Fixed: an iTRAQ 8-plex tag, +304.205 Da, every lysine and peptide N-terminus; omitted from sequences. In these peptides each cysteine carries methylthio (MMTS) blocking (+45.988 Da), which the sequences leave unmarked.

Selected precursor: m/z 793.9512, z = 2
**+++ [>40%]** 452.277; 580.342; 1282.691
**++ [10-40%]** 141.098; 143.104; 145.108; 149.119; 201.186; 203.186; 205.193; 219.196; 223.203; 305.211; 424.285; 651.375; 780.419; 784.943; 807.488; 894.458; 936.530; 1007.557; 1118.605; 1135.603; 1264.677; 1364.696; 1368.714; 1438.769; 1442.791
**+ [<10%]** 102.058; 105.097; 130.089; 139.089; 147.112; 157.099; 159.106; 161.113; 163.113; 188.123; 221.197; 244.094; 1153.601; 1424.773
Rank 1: FQAENLEK
ID confidence: 99%
Modified residues: only the fixed ones
Molecular formula: C57[13C]14H115N17[15N]2O21
Monoisotopic mass: 1585.8925 Da
Precursor mass error: -2.9 ppm
Intensity explained: 37%
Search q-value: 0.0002
From protein: Putative perakine reductase (Lalb_Chr06g0168181, A0A6A5NAU9)
Location: 239-246
Observed mass: 1585.888 Da
Order not fixed by the main ion series: E7-K8
What each peak is: 305.211 cleaved tag; 424.285 a1; 452.277 b1; 580.342 b2; 651.375 b3; 780.419 b4; 784.943 p-H2O(2+); 807.488 y4; 894.458 b5; 936.530 y5; 1007.557 b6; 1118.605 y7-NH3

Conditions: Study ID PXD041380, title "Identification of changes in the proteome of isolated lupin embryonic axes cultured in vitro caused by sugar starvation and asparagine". The study's record names Lupinus albus and Lupinus mutabilis. Proteins were subjected to digestion with trypsin. What were the spectra measured on? Q Exactive.